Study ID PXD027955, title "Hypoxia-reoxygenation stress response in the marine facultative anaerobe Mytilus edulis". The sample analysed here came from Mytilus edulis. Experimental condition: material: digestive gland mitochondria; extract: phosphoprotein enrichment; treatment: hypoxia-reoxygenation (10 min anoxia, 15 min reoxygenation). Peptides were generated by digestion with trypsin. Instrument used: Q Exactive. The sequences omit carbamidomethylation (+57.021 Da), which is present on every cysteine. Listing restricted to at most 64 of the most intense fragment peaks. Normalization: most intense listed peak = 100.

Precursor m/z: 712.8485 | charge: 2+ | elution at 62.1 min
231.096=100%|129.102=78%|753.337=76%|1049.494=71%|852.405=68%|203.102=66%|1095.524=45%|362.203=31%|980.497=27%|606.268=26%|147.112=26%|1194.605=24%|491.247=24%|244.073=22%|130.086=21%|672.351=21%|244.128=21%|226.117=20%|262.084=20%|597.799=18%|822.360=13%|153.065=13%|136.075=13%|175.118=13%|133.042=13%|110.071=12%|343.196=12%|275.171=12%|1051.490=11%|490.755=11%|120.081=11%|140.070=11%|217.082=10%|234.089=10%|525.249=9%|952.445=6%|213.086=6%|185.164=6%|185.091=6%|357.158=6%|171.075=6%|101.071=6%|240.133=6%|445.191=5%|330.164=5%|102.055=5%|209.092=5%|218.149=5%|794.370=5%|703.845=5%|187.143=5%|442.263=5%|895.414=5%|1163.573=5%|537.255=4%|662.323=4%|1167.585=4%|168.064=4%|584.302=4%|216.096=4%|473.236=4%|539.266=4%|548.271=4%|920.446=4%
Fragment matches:
ion	m/z
y1	147.112
y2	218.149
y3	275.171
y4	362.203
y5	491.247
y6	606.268
y7	753.337
y8	852.405
y9	980.497
y9(2+)	490.755
y10	1095.524
y10(2+)	548.271
y11	1194.605
y11(2+)	597.799
y12(2+)	662.323
b2	231.096
b3	330.164
b4	445.191
b6	672.351
y1-H2O	129.102
y1-NH3	130.086
y5-H2O	473.236
y10-H2O(2+)	539.266
b2-H2O	213.086
a2	203.102
p-H2O(2+)	703.845
int. SGA	216.096
int. ES	217.082
int. DK	244.128
int. VDK	343.196
int. VDKV	442.263
immonium E	102.055
immonium F	120.081
Best hit: TEVDKVFDESGAK
Certainty: 99%
Molecular formula: C61H97N15O24; Monoisotopic mass: 1423.6831 Da; Mass error: -0.5 ppm; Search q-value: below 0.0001; From protein: 1-phosphatidylinositol 4,5-bisphosphate phosphodiesterase (MEDL_34141, A0A8S3SHQ6); Order not fixed by the main ion series: none